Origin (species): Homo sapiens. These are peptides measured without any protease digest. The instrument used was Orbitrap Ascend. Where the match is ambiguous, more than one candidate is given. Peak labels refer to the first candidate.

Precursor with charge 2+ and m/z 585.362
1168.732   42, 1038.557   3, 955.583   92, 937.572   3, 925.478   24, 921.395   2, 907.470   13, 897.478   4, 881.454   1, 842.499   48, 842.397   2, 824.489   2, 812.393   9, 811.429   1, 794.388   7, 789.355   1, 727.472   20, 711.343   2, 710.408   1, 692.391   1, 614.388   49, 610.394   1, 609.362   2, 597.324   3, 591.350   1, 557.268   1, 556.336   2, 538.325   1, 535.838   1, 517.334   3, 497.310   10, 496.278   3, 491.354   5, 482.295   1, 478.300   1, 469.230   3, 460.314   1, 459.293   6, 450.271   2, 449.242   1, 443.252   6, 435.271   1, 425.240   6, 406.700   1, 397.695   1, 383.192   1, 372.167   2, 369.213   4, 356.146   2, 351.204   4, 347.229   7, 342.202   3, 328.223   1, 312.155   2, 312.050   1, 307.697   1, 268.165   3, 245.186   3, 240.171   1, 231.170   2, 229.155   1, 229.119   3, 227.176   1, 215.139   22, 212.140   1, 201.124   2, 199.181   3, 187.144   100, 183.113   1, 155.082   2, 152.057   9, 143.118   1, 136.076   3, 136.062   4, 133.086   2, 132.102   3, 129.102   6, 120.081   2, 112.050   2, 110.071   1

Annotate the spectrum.
347.23 is y3, 460.31 is y4, 517.33 is y5, 614.39 is y6, 307.70 is y6++, 727.47 is y7, 842.50 is y8, 955.58 is y9, 478.30 is y9++, 215.14 is b2, 328.22 is b3, 443.25 is b4, 556.34 is b5, 710.41 is b7, 229.16 is y2-NH3, 824.49 is y8-H2O, 937.57 is y9-H2O, 425.24 is b4-H2O, 538.33 is b5-H2O, 692.39 is b7-H2O, 187.14 is a2, 155.08 is internal PG, 199.18 is internal LI-CO, 201.12 is internal ID-CO, 227.18 is internal LI, 229.12 is internal ID, 268.17 is internal LPG, 342.20 is internal LID, 369.21 is internal PGIT, 383.19 is internal DLPG, 497.31 is internal PGITK

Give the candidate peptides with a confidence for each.
TLIDLPGITKV
Estimated probability: 99%